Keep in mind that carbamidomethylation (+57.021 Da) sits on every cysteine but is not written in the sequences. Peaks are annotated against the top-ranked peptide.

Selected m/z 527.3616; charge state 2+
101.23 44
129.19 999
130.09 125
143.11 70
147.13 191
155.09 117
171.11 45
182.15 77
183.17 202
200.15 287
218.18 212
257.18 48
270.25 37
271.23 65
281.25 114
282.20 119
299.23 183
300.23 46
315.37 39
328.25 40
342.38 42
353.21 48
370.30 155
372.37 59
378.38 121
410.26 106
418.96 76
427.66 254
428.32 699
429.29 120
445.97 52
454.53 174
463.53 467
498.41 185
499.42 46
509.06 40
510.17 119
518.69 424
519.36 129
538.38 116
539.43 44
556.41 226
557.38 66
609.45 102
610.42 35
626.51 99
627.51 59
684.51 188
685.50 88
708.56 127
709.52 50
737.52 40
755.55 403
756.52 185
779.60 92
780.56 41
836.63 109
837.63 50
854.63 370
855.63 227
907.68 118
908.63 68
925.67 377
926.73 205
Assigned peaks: y1 +K (147.13) | y2 +A (218.18) | y4 +PL (428.32) | y5 +K (556.41) | y6 +K (684.51) | y7 +A (755.55) | y7^2 (378.38) | y8 +V (854.63) | y9 +A (925.67) | y9^2 (463.53) | b2 +KA (200.15) | b3 +V (299.23) | b4 +A (370.30) | b5 +K (498.41) | b6 +K (626.51) | b8 +PL (836.63) | b9 +A (907.68) | y1-H2O (129.19) | y5-H2O (538.38) | y7-H2O (737.52) | b2-H2O (182.15) | b2-NH3 (183.17) | b3-H2O (281.25) | b3-NH3 (282.20) | b4-NH3 (353.21) | b6-NH3 (609.45) | a1 (101.23) | a3 (271.23) | a4 (342.38) | prec-H2O^2 (518.69) | y4+i (429.29) | b5+i (499.42) | y5+i (557.38) | b6-NH3+i (610.42) | y6+i (685.50) | y7+i (756.52) | y8+i (855.63) | y9+i (926.73)
Candidate sequences:
1. KAVAKKPLAK [firm, 99%]
Chemical formula: C49H92N14O11 | Theoretical neutral mass: 1052.7070 Da | Bonds covered: 8 of 9 | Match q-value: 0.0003 | Stretches of unproven order: P7-L8

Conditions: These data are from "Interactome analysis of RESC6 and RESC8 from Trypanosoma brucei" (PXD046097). Species sampled: Trypanosoma brucei. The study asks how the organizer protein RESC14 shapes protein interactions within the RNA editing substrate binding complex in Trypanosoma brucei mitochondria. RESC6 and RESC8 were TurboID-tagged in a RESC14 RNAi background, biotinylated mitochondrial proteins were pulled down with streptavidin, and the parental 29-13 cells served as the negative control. The sample: strain: procyclic form 29-13; material: mitochondrial extract; extract: streptavidin pulldown of biotinylated proteins; genotype: RESC8-TurboID, RESC14 RNAi. Protease for the digest: trypsin. MS/MS on Orbitrap Fusion Lumos, fragmentation by HCD. Low-resolution MS/MS; allow 0.5 m/z on fragment masses.